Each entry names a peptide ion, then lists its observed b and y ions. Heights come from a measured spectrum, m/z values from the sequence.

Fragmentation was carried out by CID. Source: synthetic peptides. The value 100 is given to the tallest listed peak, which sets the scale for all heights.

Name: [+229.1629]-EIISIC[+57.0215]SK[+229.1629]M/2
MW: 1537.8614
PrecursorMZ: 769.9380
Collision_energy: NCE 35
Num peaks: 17
359.213 56 b1
377.693 3 y4^2
472.297 71 b2
507.316 12 y2
585.381 56 b3
590.835 1 y8^2
594.348 35 y3
672.413 37 b4
695.412 51 b8^2
754.379 62 y4
785.497 12 b5
867.463 28 y5
945.528 11 b6
954.495 100 y6
1032.560 8 b7
1067.579 67 y7
1180.663 38 y8

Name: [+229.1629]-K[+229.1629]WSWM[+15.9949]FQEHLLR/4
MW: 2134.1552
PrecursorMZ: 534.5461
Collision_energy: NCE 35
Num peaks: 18
269.677 18 y4^2
288.203 18 y2
398.227 9 y6^2
401.287 36 y3
430.773 18 b3^2
471.761 9 y7^2
523.813 55 b4^2
538.346 18 y4
578.966 27 b9^3
597.331 100 b5^2
616.660 18 b10^3
638.319 18 y9^2
654.355 18 b11^3
667.389 36 y5
670.865 36 b6^2
734.894 18 b7^2
795.447 18 y6
799.416 27 b8^2

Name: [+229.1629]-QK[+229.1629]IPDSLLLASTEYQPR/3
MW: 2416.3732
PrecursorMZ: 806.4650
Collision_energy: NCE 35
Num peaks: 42
272.172 2 y2
358.229 12 b1
400.230 5 y3
414.789 18 b3^2
463.315 3 b4^2
476.230 1 y8^2
520.829 99 b5^2
532.772 2 y9^2
563.294 26 y4
564.345 28 b6^2
589.314 2 y10^2
620.887 48 b7^2
645.856 3 y11^2
677.429 100 b8^2
689.372 2 y12^2
692.336 8 y5
715.487 7 b2
733.971 61 b9^2
746.886 2 y13^2
769.490 40 b10^2
793.384 16 y6
795.412 6 y14^2
813.006 3 b11^2
828.571 7 b3
851.954 1 y15^2
863.529 4 b12^2
880.416 39 y7
928.051 17 b13^2
951.453 44 y8
1009.582 11 b14^2
1030.583 7 y16^2
1040.651 3 b5
1064.537 34 y9
1073.612 25 b15^2
1122.138 9 b16^2
1127.682 1 b6
1177.621 14 y10
1240.767 3 b7
1290.705 3 y11
1353.851 2 b8
1377.737 31 y12
1589.817 6 y14

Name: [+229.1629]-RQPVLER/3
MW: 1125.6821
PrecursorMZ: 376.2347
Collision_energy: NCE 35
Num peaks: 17
175.119 35 y1
193.639 13 b1^2
209.126 2 y3^2
257.669 26 b2^2
258.661 2 y4^2
304.162 9 y2
306.195 4 b3^2
307.187 10 y5^2
355.729 14 b4^2
386.271 13 b1
412.271 26 b5^2
417.246 44 y3
476.793 100 b6^2
514.330 4 b2
516.314 9 y4
613.367 22 y5
741.425 2 y6

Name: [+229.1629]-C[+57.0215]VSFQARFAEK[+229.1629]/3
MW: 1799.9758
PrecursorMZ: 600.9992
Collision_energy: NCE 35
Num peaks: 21
376.276 55 y1
390.201 26 b1
440.266 4 y5^2
475.785 8 y6^2
489.269 20 b2
505.318 44 y2
539.787 38 b7^2
576.301 94 b3
613.348 4 y8^2
648.840 14 b9^2
656.864 46 y9^2
706.398 69 y10^2
713.361 75 b10^2
723.424 100 y4
851.428 27 b5
879.525 2 y5
922.465 14 b6
1078.621 2 y7
1225.689 1 y8
1296.672 1 b9
1425.715 1 b10

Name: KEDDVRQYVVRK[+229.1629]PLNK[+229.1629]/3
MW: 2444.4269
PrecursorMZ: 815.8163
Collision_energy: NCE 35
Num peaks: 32
302.205 2 y3^2
372.188 2 b6^2
376.276 74 y1
488.199 2 b4
490.319 18 y2
517.749 2 b8^2
529.360 4 y5^2
567.283 4 b9^2
587.267 19 b5
603.403 18 y3
607.411 12 y6^2
616.817 12 b10^2
656.945 14 y7^2
694.868 19 b11^2
700.456 25 y4
706.479 25 y8^2
743.368 23 b6
788.011 100 y9^2
852.040 16 y10^2
871.427 7 b7
873.497 21 b12^2
922.023 28 b13^2
930.091 33 y11^2
978.565 33 b14^2
979.625 28 y12^2
1034.490 54 b8
1035.587 84 b15^2
1057.713 18 y5
1094.652 7 y14^2
1159.173 54 y15^2
1232.627 2 b10
1411.951 2 y8

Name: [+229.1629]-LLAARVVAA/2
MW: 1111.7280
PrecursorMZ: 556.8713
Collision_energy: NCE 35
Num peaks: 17
161.092 2 y2
260.160 2 y3
343.254 48 b1
377.760 70 b5^2
427.295 26 b6^2
456.338 35 b2
476.829 60 b7^2
512.347 96 b8^2
515.330 4 y5
527.375 31 b3
586.367 15 y6
598.413 16 b4
657.404 46 y7
754.514 2 b5
770.488 100 y8
853.582 3 b6
952.651 6 b7

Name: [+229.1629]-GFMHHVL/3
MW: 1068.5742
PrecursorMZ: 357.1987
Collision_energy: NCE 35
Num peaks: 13
132.102 12 y1
231.170 6 y2
253.148 2 y4^2
287.192 2 b1
318.668 7 y5^2
368.229 2 y3
392.202 1 y6^2
420.213 100 b5^2
434.260 14 b2
469.747 68 b6^2
505.288 10 y4
565.301 4 b3
702.359 11 b4

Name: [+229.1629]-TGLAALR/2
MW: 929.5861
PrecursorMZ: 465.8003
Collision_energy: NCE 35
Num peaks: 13
175.119 51 y1
272.184 3 y5^2
288.203 4 y2
331.218 11 b1
359.240 3 y3
388.239 8 b2
430.277 9 y4
501.323 19 b3
543.361 5 y5
572.361 43 b4
600.383 30 y6
643.398 100 b5
756.482 68 b6